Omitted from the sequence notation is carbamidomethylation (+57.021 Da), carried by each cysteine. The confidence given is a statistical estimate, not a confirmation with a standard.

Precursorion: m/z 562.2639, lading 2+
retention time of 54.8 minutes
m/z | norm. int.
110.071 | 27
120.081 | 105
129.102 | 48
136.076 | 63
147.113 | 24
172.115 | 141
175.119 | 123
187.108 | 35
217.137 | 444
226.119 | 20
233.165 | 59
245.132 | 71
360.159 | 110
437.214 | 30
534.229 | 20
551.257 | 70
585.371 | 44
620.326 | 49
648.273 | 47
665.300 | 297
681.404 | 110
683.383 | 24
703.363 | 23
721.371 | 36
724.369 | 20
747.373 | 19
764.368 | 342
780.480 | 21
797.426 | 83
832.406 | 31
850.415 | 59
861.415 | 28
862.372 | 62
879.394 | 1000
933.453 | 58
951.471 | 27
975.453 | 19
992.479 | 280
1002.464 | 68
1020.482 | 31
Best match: MLDVNNFDR (high)
Modifications: none
Calculated mass: 1122.5128 Da
Error: +0.4 ppm
Matched intensity: 72%
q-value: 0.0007
Order not shown by the fragments: F7-D8
Annotation:
- y1, 175.119
- y3, 437.214
- y4, 551.257
- y5, 665.300
- y6, 764.368
- y7, 879.394
- y8, 992.479
- b2, 245.132
- b3, 360.159
- y4-NH3, 534.229
- y5-NH3, 648.273
- y7-NH3, 862.372
- y8-NH3, 975.453
- a2, 217.137
- imm. F, 120.081

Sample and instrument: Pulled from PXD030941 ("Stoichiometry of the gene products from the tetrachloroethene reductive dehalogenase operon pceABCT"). Digestion of the proteins employed trypsin. The experiment used Orbitrap Exploris 480 as its mass spectrometer.